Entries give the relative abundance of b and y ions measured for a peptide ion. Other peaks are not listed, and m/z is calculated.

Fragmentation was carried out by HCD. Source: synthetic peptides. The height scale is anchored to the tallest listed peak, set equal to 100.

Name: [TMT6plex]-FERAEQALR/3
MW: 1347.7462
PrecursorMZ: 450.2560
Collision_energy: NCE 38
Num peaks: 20
175.119 100 y1
244.153 1 y4^2
288.203 13 y2
331.695 21 b3^2
359.240 29 y3
367.213 3 b4^2
377.239 28 b1
422.243 20 y7^2
431.735 37 b5^2
486.765 11 y8^2
487.299 39 y4
495.764 68 b6^2
506.281 27 b2
531.282 52 b7^2
587.825 23 b8^2
616.341 21 y5
687.378 21 y6
862.462 2 b5
990.521 3 b6
1061.558 2 b7

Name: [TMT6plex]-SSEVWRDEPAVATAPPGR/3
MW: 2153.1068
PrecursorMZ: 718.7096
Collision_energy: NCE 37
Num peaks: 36
175.119 60 y1
213.627 6 y4^2
232.140 3 y2
317.202 14 b1
329.193 15 y3
404.234 8 b2
426.246 82 y4
468.767 5 y10^2
487.766 23 b6^2
497.283 33 y5
533.277 45 b3
545.280 95 b7^2
598.331 31 y6
609.801 100 b8^2
632.345 55 b4
658.328 6 b9^2
668.852 3 y13^2
669.368 51 y7
693.846 42 b10^2
743.380 34 b11^2
761.892 4 y14^2
768.436 20 y8
778.899 35 b12^2
811.426 18 y15^2
818.425 13 b5
829.423 37 b13^2
839.473 9 y9
864.941 30 b14^2
875.947 3 y16^2
913.468 1 b15^2
919.463 7 y17^2
936.526 66 y10
990.505 10 b17^2
1065.569 13 y11
1180.596 8 y12
1218.595 1 b8

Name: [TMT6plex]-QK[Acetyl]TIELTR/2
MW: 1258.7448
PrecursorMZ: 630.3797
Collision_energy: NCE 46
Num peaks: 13
175.119 100 y1
276.167 13 y2
358.229 41 b1
389.251 33 y3
518.293 7 y4
528.334 41 b2
629.382 58 b3
631.377 8 y5
732.425 8 y6
742.466 19 b4
871.509 24 b5
902.531 8 y7
984.593 2 b6

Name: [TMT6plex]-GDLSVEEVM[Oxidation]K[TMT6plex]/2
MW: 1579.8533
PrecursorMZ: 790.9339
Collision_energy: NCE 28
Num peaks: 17
287.192 13 b1
376.276 47 y1
402.219 100 b2
515.303 33 b3
523.311 20 y2
602.335 27 b4
622.380 20 y3
701.403 33 b5
751.422 27 y4
830.446 40 b6
880.465 27 y5
959.488 33 b7
979.533 7 y6
1058.557 27 b8
1066.565 20 y7
1179.649 27 y8
1205.592 13 b9

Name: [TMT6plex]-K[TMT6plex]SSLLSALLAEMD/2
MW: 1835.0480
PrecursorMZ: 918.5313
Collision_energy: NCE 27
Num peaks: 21
134.045 3 y1
265.085 10 y2
394.128 3 y3
465.165 3 y4
537.850 7 b6^2
573.368 33 b7^2
578.249 4 y5
587.428 2 b1
629.910 85 b8^2
686.452 86 b9^2
691.333 2 y6
721.971 70 b10^2
786.492 100 b11^2
852.013 14 b12^2
874.576 2 b4
987.660 4 b5
1074.692 2 b6
1145.729 4 b7
1258.813 5 b8
1371.898 3 b9
1442.935 2 b10

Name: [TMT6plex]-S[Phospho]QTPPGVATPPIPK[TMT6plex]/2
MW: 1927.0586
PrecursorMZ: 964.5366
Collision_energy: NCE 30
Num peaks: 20
376.276 4 y1
397.169 7 b1
473.328 100 y2
525.227 2 b2
586.413 3 y3
626.275 10 b3
651.903 19 y11^2
683.465 6 y4
780.518 62 y5
877.402 2 b6
881.566 9 y6
952.603 7 y7
976.470 5 b7
1047.507 4 b8
1108.693 2 y9
1148.555 3 b9
1205.745 3 y10
1302.798 21 y11
1403.846 2 y12
1455.745 4 b12

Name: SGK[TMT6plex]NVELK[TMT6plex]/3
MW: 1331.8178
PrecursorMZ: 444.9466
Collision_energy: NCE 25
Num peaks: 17
145.061 3 b2
245.184 2 y2^2
251.663 2 b3^2
308.684 18 b4^2
358.219 24 b5^2
359.239 1 y4^2
376.276 43 y1
422.740 10 b6^2
479.282 3 b7^2
489.360 65 y2
502.319 19 b3
594.889 2 y6^2
616.362 21 b4
618.402 100 y3
715.430 4 b5
717.471 6 y4
844.473 2 b6